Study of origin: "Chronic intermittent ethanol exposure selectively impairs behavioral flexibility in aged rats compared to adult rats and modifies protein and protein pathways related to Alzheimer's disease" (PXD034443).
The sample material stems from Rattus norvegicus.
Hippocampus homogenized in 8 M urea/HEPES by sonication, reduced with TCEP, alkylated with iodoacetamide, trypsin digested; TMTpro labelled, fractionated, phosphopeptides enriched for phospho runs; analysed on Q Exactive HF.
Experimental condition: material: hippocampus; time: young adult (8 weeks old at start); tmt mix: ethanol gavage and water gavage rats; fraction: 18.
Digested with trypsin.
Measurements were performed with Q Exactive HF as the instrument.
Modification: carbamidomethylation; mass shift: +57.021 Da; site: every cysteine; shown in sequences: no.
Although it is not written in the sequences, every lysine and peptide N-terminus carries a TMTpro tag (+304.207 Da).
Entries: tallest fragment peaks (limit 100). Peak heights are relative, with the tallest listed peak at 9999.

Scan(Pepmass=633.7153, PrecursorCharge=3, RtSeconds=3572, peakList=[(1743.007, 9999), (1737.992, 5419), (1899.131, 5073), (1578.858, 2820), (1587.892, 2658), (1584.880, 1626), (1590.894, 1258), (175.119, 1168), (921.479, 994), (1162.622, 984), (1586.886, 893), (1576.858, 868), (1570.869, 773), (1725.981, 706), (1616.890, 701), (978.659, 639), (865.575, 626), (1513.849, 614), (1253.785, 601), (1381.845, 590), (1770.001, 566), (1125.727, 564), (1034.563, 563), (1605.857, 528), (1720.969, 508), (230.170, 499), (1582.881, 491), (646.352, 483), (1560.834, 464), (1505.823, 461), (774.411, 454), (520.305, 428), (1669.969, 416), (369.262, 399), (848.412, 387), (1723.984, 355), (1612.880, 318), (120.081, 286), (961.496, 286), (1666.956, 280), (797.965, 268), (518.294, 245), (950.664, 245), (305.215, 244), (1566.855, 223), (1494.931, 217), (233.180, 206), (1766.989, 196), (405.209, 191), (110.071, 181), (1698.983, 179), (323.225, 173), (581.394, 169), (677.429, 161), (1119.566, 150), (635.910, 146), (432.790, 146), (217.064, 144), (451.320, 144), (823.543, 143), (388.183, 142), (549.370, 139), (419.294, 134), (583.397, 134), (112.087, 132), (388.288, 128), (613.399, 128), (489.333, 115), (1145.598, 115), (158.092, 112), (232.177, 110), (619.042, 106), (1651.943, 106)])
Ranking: {"KQIFQQLTER": 0.99}
Mass error: +0.3 ppm | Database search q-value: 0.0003 | Taxon: Rattus norvegicus
Peak assignments:
- 112.087: imm. R-NH3
- 120.081: imm. F
- 158.092: y1-NH3
- 175.119: y1
- 305.215: cleaved tag
- 369.262: b1(2+)
- 388.183: y3-NH3
- 405.209: y3
- 518.294: y4
- 646.352: y5
- 774.411: y6
- 865.575: b2
- 921.479: y7
- 950.664: a3
- 978.659: b3
- 1034.563: y8
- 1125.727: b4
- 1145.598: y9-NH3
- 1162.622: y9
- 1253.785: b5
- 1381.845: b6
- 1494.931: b7
- 1899.131: p
Probable second peptide in the scan: SGAIM(ox)SALSDTEIQR, 3+, precursor 633.67. Ions: b3 520.305, y7 848.412, y8 961.496, y10 1119.566